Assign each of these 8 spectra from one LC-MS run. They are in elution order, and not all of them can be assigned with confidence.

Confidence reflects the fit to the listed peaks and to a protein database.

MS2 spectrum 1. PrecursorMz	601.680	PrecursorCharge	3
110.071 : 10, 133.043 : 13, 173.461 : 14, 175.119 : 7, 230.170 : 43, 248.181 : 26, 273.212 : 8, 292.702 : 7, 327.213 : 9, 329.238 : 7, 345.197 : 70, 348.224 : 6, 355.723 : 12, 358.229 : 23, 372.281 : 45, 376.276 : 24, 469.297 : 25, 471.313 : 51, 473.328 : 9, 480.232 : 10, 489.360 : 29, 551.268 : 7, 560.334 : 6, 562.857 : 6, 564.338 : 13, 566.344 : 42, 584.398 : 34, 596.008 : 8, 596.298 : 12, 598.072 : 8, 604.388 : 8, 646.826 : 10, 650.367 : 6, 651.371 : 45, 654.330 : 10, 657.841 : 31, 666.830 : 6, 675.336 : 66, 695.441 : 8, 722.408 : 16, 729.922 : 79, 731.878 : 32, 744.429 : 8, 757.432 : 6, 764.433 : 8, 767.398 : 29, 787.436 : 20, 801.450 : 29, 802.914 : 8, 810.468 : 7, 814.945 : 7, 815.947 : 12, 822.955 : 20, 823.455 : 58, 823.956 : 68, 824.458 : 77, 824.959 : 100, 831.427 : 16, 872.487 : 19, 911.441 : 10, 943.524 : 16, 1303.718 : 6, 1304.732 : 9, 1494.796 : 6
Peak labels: intact tag 230.170; b(1) 345.197; y(1) 376.276; y(2) 489.360; y(5)(2+) 562.857; prec-NH3(3+) 596.008; y(3) 604.388; b(7)(2+) 657.841; y(8)(2+) 729.922
Peptide: (+229.16)-N(+0.98)GNYYK(+229.16)DIK(+229.16) (very strong, 98%)
Modifications: a TMT 6/10/11-plex tag on the N-terminus, deamidation on N1, a TMT 6/10/11-plex tag on K6 and a TMT 6/10/11-plex tag on K9
Cleavages seen: 5 of 8
Source protein: Equatorin (EQTN, Q9NQ60)
Measured neutral mass: 1802.018 Da

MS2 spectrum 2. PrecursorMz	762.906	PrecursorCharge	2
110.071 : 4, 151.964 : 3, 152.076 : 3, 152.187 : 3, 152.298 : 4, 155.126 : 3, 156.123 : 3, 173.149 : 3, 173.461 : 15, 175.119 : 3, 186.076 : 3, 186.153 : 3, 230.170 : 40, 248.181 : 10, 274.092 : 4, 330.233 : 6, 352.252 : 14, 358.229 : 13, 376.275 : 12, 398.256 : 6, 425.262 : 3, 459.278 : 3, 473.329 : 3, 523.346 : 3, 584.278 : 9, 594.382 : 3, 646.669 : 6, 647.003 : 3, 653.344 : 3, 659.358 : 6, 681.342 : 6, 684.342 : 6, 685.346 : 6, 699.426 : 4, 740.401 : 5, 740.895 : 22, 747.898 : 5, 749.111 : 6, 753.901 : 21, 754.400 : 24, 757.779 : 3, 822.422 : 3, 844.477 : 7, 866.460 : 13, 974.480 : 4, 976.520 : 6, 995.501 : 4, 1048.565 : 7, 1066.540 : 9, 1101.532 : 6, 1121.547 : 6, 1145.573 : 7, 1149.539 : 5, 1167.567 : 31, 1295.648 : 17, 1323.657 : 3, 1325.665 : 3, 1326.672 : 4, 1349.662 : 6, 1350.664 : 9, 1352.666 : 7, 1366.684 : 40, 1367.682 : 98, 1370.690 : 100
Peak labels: intact tag 230.170; a(1) 330.233; b(1) 358.229; y(1) 376.275; b(2) 459.278; y(2) 523.346; y(3) 594.382; a(4) 653.344; b(4) 681.342; prec-H2O(2+) 753.901; prec-NH3(2+) 754.400; y(5) 844.477; y(6) 995.501; y(7) 1066.540; a(8) 1121.547; b(8) 1149.539
Peptide: (+229.16)-QTAEYSAFK(+229.16) with a sodium ion in place of a proton (+21.982 Da); the site is not settled (moderate, 75%); else none of these (very weak, 25%)
Measured neutral mass: 1523.797 Da

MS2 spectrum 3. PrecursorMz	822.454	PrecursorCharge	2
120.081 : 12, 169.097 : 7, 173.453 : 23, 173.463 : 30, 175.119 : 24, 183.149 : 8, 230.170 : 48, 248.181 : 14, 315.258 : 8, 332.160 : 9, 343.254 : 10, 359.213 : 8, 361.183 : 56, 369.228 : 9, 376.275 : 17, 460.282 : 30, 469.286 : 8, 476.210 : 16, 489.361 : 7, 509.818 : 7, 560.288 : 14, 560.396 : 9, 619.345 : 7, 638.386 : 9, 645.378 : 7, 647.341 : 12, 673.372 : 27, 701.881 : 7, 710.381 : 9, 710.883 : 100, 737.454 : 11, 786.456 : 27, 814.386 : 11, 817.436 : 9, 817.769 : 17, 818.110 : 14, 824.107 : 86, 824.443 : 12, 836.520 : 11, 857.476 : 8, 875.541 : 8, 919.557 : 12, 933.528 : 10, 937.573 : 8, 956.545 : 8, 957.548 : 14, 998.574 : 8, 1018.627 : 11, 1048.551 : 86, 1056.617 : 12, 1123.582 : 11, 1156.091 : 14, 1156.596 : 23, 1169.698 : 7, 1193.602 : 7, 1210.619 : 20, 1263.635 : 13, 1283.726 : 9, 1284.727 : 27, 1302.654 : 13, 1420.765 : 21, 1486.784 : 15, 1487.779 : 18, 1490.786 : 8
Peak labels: y(1) 175.119; intact tag 230.170; a(1) 315.258; b(1) 343.254; y(3) 361.183; y(4) 476.210; a(4) 619.345; b(4) 647.341; b(6) 857.476; b(7) 956.545; b(10) 1283.726
Peptide: (+229.16)-LGSC(+57.02)PIVVLN(+0.98)GER (strong, 85%); else none of these (very weak, 15%)
Modifications: a TMT 6/10/11-plex tag on the N-terminus, carbamidomethylation on C4 and deamidation on N10
Cleavages seen: 7 of 12
Source protein: Cytochrome P450 1B1 (CYP1B1, Q16678)
Measured neutral mass: 1642.893 Da

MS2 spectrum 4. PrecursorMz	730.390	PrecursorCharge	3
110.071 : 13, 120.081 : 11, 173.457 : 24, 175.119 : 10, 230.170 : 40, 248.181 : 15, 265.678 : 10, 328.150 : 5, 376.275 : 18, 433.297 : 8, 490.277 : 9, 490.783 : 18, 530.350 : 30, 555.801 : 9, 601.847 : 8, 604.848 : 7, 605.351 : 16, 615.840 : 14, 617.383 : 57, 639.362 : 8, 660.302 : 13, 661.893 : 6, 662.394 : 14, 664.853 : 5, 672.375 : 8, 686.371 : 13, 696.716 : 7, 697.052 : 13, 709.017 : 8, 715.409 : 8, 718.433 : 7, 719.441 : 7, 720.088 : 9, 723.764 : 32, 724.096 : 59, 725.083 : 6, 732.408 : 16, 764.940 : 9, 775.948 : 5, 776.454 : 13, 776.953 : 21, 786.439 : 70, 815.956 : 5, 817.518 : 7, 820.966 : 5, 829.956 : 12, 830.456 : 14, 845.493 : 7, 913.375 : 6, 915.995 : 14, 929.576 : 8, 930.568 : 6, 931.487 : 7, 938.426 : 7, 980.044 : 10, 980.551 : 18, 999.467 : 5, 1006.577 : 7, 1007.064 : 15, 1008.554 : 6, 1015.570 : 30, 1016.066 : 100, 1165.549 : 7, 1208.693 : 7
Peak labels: imm(F) 120.081; y(1) 175.119; intact tag 230.170; b(4) 660.302; y(6)-NH3 718.433; y(6)-NH3 13C 719.441; y(14)(2+) 764.940
Peptide: (+229.16)-ADEDPGANLFPPPLPRPR isolated at M+1 (weak, 45%); else (+229.16)-ADEDPGAN(+0.98)LFPPPLPRPR (very weak, 15%); else none of these (weak, 40%)
The 1 Da shift has two readings: isotope or deamidation.
Measured neutral mass: 2188.148 Da (M+1 peak)

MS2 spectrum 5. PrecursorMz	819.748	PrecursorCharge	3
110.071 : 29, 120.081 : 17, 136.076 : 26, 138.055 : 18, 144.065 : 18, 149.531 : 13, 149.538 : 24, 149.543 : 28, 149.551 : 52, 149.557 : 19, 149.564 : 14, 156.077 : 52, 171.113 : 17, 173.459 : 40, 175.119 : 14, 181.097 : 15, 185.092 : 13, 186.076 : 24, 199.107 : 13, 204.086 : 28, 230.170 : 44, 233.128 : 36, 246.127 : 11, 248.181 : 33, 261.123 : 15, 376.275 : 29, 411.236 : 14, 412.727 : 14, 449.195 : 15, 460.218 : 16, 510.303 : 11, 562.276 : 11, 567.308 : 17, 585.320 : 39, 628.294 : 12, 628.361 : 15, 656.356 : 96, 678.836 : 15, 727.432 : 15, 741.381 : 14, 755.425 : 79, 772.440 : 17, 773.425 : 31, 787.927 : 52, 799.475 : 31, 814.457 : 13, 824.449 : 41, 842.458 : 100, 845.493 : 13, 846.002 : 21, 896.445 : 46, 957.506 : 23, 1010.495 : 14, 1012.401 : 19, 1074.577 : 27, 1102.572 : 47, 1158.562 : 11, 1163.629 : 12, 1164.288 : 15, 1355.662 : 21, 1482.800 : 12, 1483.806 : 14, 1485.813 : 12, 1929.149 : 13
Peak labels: imm(H) 110.071; imm(F) 120.081; imm(Y) 136.076; y(1) 156.077; intact tag 230.170; y(4) 411.236; PTFN internal 460.218; y(5) 510.303; b(5)-H2O 567.308; b(5) 585.320; a(6) 628.361; b(6) 656.356; a(7) 727.432; b(7) 755.425; a(8) 814.457; b(8)-H2O 824.449; b(8) 842.458; y(9) 896.445; y(10) 1010.495; a(10) 1074.577; b(10) 1102.572; y(13) 1355.662
Peptide: (+229.16)-GGPGSAVSPYPTFNPSSDVAALH (strong, 90%)
Modifications: a TMT 6/10/11-plex tag on the N-terminus
Cleavages seen: 10 of 22
Source protein: Annexin A1 (ANXA1, P04083)
Measured neutral mass: 2456.222 Da

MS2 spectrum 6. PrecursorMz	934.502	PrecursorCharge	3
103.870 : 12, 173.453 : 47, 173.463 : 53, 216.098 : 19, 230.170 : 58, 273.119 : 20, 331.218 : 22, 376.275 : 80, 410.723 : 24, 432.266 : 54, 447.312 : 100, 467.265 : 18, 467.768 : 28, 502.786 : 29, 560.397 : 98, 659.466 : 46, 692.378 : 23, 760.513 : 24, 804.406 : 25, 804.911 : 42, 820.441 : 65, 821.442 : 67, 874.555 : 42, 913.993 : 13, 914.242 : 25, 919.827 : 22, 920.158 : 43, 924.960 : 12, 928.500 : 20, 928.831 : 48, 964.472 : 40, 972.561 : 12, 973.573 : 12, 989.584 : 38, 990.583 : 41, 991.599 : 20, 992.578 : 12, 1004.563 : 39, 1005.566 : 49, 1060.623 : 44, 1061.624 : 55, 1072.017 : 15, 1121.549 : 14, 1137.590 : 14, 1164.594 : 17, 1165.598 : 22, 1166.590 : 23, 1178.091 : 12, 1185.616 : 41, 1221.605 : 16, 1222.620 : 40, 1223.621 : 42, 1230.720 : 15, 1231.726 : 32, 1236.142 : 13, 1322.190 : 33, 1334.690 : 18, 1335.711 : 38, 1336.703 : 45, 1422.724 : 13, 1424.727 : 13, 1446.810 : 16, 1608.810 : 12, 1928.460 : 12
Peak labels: no ion series assigned
Peptide: no reliable match
Measured neutral mass: 2800.484 Da

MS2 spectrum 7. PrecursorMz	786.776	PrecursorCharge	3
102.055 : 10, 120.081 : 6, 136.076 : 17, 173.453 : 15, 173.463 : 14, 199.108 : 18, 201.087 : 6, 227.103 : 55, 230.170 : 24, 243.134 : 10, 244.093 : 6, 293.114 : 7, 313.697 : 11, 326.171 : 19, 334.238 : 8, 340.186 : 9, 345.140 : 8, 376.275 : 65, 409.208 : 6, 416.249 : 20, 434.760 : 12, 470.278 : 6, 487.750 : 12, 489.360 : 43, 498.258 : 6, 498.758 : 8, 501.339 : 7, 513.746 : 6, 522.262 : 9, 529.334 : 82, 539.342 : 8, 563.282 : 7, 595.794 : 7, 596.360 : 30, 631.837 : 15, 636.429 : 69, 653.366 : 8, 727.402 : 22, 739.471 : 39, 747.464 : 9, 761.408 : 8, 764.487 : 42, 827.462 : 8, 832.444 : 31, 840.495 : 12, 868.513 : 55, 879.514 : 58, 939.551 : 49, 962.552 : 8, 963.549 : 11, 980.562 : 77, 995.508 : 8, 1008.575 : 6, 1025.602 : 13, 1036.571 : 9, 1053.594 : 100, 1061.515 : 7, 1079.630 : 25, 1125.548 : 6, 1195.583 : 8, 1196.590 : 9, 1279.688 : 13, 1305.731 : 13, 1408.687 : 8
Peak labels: imm(E) 102.055; imm(F) 120.081; PE-CO internal 199.108; EA internal 201.087; PE internal 227.103; intact tag 230.170; LE internal 243.134; N(+0.98)Q internal 244.093; PEV internal 326.171; PLE internal 340.186; TN(+0.98)Q internal 345.140; y(1) 376.275; b(1) 416.249; y(2) 489.360; a(2) 501.339; b(2) 529.334; y(3) 636.429; y(9)(2+) 653.366; b(4) 739.471; y(4)-NH3 747.464; y(4) 764.487; b(5) 868.513; y(5) 879.514; b(6) 939.551; y(6)-H2O 962.552; y(6) 980.562; a(7) 1025.602; b(7)-NH3 1036.571; b(7) 1053.594; y(7) 1079.630; b(9) 1279.688; y(9) 1305.731
Peptide: (+229.16)-WLPLEANPEVTN(+0.98)QFLK(+229.16) (very strong, 99%)
Modifications: a TMT 6/10/11-plex tag on the N-terminus, deamidation on N12 and a TMT 6/10/11-plex tag on K16
Cleavages seen: 13 of 15
Source protein: Ubiquitin carboxyl-terminal hydrolase isozyme L3 (UCHL3, P15374)
Measured neutral mass: 2357.306 Da

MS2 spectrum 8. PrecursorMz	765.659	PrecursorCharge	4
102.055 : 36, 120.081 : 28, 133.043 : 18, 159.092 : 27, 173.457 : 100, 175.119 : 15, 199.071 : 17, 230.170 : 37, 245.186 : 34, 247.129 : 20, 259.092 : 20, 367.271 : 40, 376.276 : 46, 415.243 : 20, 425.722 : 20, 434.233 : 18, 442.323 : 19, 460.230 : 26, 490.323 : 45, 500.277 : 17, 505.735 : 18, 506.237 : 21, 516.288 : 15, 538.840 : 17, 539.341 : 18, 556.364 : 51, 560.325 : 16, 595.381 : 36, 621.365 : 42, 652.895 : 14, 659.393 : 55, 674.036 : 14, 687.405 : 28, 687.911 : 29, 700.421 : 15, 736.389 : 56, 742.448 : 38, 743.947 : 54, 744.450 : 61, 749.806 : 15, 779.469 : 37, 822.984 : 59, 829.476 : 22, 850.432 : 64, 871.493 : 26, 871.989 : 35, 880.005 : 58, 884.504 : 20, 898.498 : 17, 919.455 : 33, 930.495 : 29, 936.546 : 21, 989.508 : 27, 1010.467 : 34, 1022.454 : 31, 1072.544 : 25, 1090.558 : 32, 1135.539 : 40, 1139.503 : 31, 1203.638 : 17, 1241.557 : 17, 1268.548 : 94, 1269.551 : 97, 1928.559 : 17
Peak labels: imm(E) 102.055; imm(C(cam)) 133.043; imm(W) 159.092; intact tag 230.170; y(2)(3+) 245.186; y(2)(2+) 367.271; y(1) 376.276; b(2) 442.323; y(5)(2+) 538.840; b(3)-NH3 539.341; b(3) 556.364; y(6)(2+) 595.381; y(7)(2+) 652.895; y(8)-H3PO4(2+) 687.405; y(8)-H3PO4(2+) 13C 687.911; y(8)(2+) 736.389; b(4) 742.448; y(9)-H3PO4(2+) 743.947; y(9)-H3PO4(2+) 13C 744.450; y(10)-H3PO4(2+) 779.469; y(11)-H3PO4(2+) 822.984; b(5) 829.476; y(12)-H3PO4(2+) 880.005; y(13)-H3PO4(2+) 936.546; b(6) 989.508; b(7)-H2O 1072.544; b(7) 1090.558; b(8) 1203.638
Peptide: (+229.16)-LVNWSC(+57.02)TLNSAIS(+79.97)DIEVDK(+229.16)K(+229.16) (very strong, 98%)
Modifications: a TMT 6/10/11-plex tag on the N-terminus, carbamidomethylation on C6, phosphorylation on S13, a TMT 6/10/11-plex tag on K19 and a TMT 6/10/11-plex tag on K20
Cleavages seen: 13 of 19
Source protein: Valine--tRNA ligase (VARS1, P26640)
Measured neutral mass: 3058.607 Da

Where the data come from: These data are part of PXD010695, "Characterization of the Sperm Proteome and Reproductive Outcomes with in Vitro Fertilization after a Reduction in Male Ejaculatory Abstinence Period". The sample material stems from Homo sapiens. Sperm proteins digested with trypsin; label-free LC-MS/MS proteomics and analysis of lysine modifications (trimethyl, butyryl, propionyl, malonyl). Conditions of this sample: material: sperm from semen; clinical group: normal. The protease used was trypsin. Spectra were recorded on Orbitrap Fusion using HCD fragmentation.